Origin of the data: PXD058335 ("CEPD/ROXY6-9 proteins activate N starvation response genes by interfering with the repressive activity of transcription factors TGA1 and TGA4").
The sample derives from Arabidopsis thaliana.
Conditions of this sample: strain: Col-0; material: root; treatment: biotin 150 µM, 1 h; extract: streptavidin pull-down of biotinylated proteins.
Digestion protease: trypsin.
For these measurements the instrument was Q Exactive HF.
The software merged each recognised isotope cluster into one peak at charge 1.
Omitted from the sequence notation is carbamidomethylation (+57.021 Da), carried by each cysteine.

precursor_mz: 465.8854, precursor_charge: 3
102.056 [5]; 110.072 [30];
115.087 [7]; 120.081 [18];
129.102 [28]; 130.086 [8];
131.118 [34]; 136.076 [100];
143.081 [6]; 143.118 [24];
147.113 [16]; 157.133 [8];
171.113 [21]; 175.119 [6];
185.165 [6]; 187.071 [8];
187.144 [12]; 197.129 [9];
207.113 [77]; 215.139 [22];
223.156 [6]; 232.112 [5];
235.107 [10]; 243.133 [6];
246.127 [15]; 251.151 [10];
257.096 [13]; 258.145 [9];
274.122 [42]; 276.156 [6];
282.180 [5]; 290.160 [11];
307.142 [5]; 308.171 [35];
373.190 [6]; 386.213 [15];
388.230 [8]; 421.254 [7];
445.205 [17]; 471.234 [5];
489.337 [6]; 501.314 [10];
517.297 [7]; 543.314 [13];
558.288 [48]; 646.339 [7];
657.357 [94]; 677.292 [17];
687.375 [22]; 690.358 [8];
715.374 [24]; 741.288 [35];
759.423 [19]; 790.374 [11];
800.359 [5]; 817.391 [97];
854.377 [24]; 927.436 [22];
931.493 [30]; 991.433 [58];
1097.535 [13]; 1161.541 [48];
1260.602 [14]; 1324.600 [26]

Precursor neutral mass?
Neutral mass = 3 × (m/z − 1.00728) = 1394.634 Da.

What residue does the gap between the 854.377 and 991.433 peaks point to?
That is a gap of 137.056, so it matches histidine (H) (residue mass 137.059).

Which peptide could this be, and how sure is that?
AYGIHLGTEM(ox)CK
Assignment confidence: 99%

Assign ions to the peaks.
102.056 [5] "immonium E"; 110.072 [30] "immonium H";
115.087 [7] "unassigned"; 120.081 [18] "unassigned";
129.102 [28] "y1-H2O"; 130.086 [8] "y1-NH3";
131.118 [34] "unassigned"; 136.076 [100] "immonium Y";
143.081 [6] "unassigned"; 143.118 [24] "unassigned";
147.113 [16] "y1"; 157.133 [8] "unassigned";
171.113 [21] "unassigned"; 175.119 [6] "unassigned";
185.165 [6] "unassigned"; 187.071 [8] "unassigned";
187.144 [12] "unassigned"; 197.129 [9] "unassigned";
207.113 [77] "a2"; 215.139 [22] "unassigned";
223.156 [6] "unassigned"; 232.112 [5] "unassigned";
235.107 [10] "b2"; 243.133 [6] "unassigned";
246.127 [15] "unassigned"; 251.151 [10] "unassigned";
257.096 [13] "unassigned"; 258.145 [9] "unassigned";
274.122 [42] "b3-H2O"; 276.156 [6] "unassigned";
282.180 [5] "unassigned"; 290.160 [11] "unassigned";
307.142 [5] "y2"; 308.171 [35] "internal GIH";
373.190 [6] "unassigned"; 386.213 [15] "unassigned";
388.230 [8] "unassigned"; 421.254 [7] "internal GIHL";
445.205 [17] "unassigned"; 471.234 [5] "internal YGIH";
489.337 [6] "unassigned"; 501.314 [10] "unassigned";
517.297 [7] "unassigned"; 543.314 [13] "unassigned";
558.288 [48] "unassigned"; 646.339 [7] "unassigned";
657.357 [94] "unassigned"; 677.292 [17] "y6-CH4SO";
687.375 [22] "unassigned"; 690.358 [8] "unassigned";
715.374 [24] "unassigned"; 741.288 [35] "y6";
759.423 [19] "unassigned"; 790.374 [11] "y7-CH4SO";
800.359 [5] "unassigned"; 817.391 [97] "unassigned";
854.377 [24] "y7"; 927.436 [22] "y8-CH4SO";
931.493 [30] "unassigned"; 991.433 [58] "y8";
1097.535 [13] "y10-CH4SO"; 1161.541 [48] "y10";
1260.602 [14] "y11-CH4SO"; 1324.600 [26] "y11"

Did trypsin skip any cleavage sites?
None present.